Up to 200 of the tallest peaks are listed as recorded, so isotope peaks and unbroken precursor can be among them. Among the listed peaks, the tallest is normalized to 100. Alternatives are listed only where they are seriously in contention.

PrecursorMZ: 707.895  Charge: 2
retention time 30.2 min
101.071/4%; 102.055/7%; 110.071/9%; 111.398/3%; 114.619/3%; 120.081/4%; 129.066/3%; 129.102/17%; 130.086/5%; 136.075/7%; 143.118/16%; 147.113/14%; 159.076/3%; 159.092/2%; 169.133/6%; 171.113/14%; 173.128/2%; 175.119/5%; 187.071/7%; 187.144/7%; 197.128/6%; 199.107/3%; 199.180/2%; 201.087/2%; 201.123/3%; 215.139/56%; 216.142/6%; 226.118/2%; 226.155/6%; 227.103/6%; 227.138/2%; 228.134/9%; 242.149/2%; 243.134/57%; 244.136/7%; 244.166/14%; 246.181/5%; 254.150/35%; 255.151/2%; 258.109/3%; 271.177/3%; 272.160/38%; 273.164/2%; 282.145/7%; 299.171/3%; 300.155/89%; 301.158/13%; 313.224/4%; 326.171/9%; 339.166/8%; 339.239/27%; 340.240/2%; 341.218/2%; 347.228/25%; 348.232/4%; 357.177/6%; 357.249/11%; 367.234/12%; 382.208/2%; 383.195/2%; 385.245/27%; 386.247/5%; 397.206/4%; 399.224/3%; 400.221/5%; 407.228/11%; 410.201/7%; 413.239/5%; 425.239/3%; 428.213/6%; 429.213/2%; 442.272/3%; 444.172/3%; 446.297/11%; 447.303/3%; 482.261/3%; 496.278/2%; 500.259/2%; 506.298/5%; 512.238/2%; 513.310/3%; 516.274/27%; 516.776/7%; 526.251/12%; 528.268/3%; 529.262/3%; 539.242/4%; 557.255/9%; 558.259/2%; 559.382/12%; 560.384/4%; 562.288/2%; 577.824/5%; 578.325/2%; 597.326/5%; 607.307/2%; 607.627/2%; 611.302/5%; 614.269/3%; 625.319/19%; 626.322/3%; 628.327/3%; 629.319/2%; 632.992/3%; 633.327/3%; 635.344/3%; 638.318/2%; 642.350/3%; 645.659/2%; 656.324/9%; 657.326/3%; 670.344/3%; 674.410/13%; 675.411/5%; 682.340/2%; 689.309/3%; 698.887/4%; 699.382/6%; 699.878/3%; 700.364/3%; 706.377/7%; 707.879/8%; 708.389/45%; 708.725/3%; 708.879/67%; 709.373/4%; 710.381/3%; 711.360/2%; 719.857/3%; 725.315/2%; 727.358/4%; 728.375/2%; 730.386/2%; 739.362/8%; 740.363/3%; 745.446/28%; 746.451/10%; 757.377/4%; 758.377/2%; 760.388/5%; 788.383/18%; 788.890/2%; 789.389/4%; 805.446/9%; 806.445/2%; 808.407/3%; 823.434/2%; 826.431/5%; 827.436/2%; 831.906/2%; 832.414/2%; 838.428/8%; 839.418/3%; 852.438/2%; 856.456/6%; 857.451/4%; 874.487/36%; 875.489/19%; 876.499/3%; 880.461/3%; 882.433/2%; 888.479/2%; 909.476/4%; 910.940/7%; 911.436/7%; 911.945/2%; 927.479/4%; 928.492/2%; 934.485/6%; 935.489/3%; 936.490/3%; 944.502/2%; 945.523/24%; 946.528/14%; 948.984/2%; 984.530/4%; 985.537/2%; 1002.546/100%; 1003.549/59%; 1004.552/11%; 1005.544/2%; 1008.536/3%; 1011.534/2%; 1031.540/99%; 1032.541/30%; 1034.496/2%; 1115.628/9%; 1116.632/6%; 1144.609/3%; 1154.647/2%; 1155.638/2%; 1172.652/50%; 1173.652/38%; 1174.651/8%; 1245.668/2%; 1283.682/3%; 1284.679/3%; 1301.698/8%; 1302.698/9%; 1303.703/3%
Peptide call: IEGLGAEADLVTVK, probability 0.99
Mods: none
Formula: C62H107N15O22
Calculated mass: 1413.7715 Da
Intensity explained: 50%
Bond coverage: 13 of 13
From protein: Large ribosomal subunit protein bL9 (rplI, B2URE5)
Species: Akkermansia muciniphila
Marked peaks: 101.071 (GA-CO internal) | 102.055 (immonium E) | 129.066 (GA internal) | 129.102 (y1-H2O) | 130.086 (y1-NH3) | 147.113 (y1) | 159.076 (EG-CO internal) | 173.128 (VT-CO internal) | 187.071 (EG internal) | 201.087 (AE internal) | 201.123 (VT internal) | 215.139 (a2) | 216.142 (a2 isotope) | 228.134 (GLG internal) | 242.149 (LGA internal) | 243.134 (b2) | 244.136 (b2 isotope) | 246.181 (y2) | 258.109 (GAE internal) | 272.160 (a3) | 273.164 (a3 isotope) | 282.145 (b3-H2O) | 299.171 (GLGA internal) | 300.155 (b3) | 301.158 (b3 isotope) | 347.228 (y3) | 348.232 (y3 isotope) | 357.177 (EGLG internal) | 399.224 (ADLV internal) | 413.239 (b4) | 446.297 (y4) | 447.303 (y4 isotope) | 559.382 (y5) | 560.384 (y5 isotope) | 577.824 (y12-H2O(2+)) | 578.325 (y12-H2O(2+) isotope) | 642.350 (y13-H2O(2+)) | 670.344 (b7) | 674.410 (y6) | 675.411 (y6 isotope) | 698.887 (precursor-H2O(2+)) | 699.382 (precursor-NH3(2+)) | 699.878 (precursor-NH3(2+) isotope) | 745.446 (y7) | 746.451 (y7 isotope) | 874.487 (y8) | 875.489 (y8 isotope) | 876.499 (y8 2nd isotope) | 945.523 (y9) | 946.528 (y9 isotope) | 984.530 (y10-H2O) | 985.537 (y10-H2O isotope) | 1002.546 (y10) | 1003.549 (y10 isotope) | 1004.552 (y10 2nd isotope) | 1115.628 (y11) | 1116.632 (y11 isotope) | 1154.647 (y12-H2O) | 1172.652 (y12) | 1173.652 (y12 isotope) | 1174.651 (y12 2nd isotope) | 1283.682 (y13-H2O) | 1284.679 (y13-H2O isotope) | 1301.698 (y13)
Probably co-isolated: LGTIPEVAEVYPK (2+, m/z 708.39): 171.113 (b2) | 244.166 (y2) | 385.245 (b4) | 407.228 (y3) | 506.298 (y4) | 635.344 (y5) | 706.377 (y6) | 805.446 (y7) | 934.485 (y8) | 1031.540 (y9) | 1245.668 (y11) | 1302.698 (y12)

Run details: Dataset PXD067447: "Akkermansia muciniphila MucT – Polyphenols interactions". The sample comes from Akkermansia muciniphila ATCC BAA-835. The sample: strain: MucT (ATCC BAA-835); material: cells; medium: basal medium; treatment: vehicle control; time: 21 h. Protease: trypsin. The measurements used Orbitrap Exploris 480 as the mass spectrometer and HCD for fragmentation.